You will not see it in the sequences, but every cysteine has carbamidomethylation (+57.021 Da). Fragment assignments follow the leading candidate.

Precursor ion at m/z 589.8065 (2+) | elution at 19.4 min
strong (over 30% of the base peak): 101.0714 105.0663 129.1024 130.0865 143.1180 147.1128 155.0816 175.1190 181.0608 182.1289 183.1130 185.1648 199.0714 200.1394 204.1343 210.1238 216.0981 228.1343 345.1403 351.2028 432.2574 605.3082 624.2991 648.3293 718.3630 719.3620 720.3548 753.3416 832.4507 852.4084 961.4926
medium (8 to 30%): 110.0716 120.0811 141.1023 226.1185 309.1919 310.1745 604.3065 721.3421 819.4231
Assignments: {"720.3548": "y7+", "129.1024": "y1-H2O+", "101.0714": "imm(Q)", "147.1128": "y1+", "185.1648": "a2+", "130.0865": "y1-NH3+", "819.4231": "y8+"}
Candidates, best first: {"VLM(+15.99)VQSGDSVK": "fairly high, 90%"}
Theoretical neutral mass: 1177.6013 Da
Precursor mass error: -2.4 ppm
Explained intensity: 16%
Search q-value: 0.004
Protein: Large ribosomal subunit protein bL21 (rplU, A0A177NC16)
Order taken from the database: V1-M3, Q5-V10

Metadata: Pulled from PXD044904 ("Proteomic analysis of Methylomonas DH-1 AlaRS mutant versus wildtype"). The sample was prepared from Methylomonas sp. The peptides come from proteins digested with trypsin. For these measurements the instrument was Q Exactive Plus and fragmentation was done by HCD.